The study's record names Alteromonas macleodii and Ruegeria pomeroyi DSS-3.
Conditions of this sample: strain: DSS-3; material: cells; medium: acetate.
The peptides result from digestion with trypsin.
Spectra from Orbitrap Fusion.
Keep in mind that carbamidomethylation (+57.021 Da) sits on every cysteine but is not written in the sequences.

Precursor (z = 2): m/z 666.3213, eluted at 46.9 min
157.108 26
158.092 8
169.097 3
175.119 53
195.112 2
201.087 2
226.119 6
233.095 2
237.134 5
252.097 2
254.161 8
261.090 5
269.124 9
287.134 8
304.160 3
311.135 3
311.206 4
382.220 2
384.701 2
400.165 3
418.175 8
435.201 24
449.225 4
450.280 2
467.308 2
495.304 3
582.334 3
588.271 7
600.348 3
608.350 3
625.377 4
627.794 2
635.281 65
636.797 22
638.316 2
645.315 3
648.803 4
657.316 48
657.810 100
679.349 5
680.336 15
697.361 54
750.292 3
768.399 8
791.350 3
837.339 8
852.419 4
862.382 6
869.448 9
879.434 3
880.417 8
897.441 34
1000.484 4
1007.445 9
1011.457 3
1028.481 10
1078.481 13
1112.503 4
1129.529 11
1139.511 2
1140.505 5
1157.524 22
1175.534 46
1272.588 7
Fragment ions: 157.108 = y1-H2O+ | 158.092 = y1-NH3+ | 169.097 = internal PA | 175.119 = y1+ | 201.087 = internal AE | 226.119 = internal PAG | 233.095 = internal EM-CO | 237.134 = b2-NH3+ | 254.161 = b2+ | 261.090 = internal EM | 287.134 = y2-NH3+ | 304.160 = y2+ | 382.220 = b4+ | 384.701 = b8++ | 418.175 = y3-NH3+ | 435.201 = y3+ | 449.225 = b9++ | 467.308 = a5+ | 495.304 = b5+ | 582.334 = b6+ | 588.271 = y11++ | 635.281 = y5+ | 657.316 = precursor-H2O++ | 657.810 = precursor-NH3++ | 679.349 = b7-H2O+ | 680.336 = b7-NH3+ | 697.361 = b7+ | 768.399 = b8+ | 837.339 = y7+ | 869.448 = a9+ | 879.434 = b9-H2O+ | 880.417 = b9-NH3+ | 897.441 = b9+ | 1000.484 = a10+ | 1007.445 = y9+ | 1011.457 = b10-NH3+ | 1028.481 = b10+ | 1078.481 = y10+ | 1129.529 = a11+ | 1139.511 = b11-H2O+ | 1140.505 = b11-NH3+ | 1157.524 = b11+ | 1175.534 = y11+
Possible peptides:
1. RPAGISDAEMER [0.99]
Modifications: none | Calculated monoisotopic mass: 1330.6299 Da | Matched intensity: 88% | Cleavages seen: 11 of 11 | From protein: Translation initiation factor IF-2 (infB, Q5LWL4) | Residues: 65-76 | Measured neutral mass: 1330.628 Da | Order taken from the database: none